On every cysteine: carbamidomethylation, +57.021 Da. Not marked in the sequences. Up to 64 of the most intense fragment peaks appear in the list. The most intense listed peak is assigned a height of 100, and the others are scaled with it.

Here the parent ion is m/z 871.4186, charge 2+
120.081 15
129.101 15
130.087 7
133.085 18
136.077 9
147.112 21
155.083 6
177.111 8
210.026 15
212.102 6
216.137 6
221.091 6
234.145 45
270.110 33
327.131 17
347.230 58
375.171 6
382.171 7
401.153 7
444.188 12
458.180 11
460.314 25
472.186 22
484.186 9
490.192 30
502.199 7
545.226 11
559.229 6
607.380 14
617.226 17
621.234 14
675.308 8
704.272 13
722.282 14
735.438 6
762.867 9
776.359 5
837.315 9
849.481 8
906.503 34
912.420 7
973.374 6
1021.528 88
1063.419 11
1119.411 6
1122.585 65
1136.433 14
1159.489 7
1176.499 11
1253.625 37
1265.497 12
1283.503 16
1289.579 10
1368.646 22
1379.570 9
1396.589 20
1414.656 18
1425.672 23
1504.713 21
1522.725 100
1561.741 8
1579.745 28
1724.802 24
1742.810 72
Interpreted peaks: immonium F 120.081, y1-H2O 129.101, y1-NH3 130.087, immonium Y 136.077, y1 147.112, internal GPG 212.102, y2-H2O 216.137, b2 221.091, y2 234.145, internal PGD 270.110, internal GPGD 327.131, y3 347.230, b4 375.171, y4 460.314, b5-H2O 472.186, b5 490.192, internal PGDMT 502.199, y5 607.380, b6 621.234, b7-H2O 704.272, b7 722.282, y6 735.438, y7 849.481, y8 906.503, b12-NH3 1265.497, y14-NH3 1504.713, y15-NH3 1561.741
Putative IDs:
1) YGPGDMTNGNQFIISK	0.99
Modifications: none; Formula: C76H116N20O25S; Mass error: +4.9 ppm; Neutral mass: 1740.823 Da; Order taken from the database: Y1-G2, P3-G4

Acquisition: The sample derives from Bacillus thuringiensis. Protease used: trypsin. The mass spectrometer used for acquisition was TripleTOF 6600.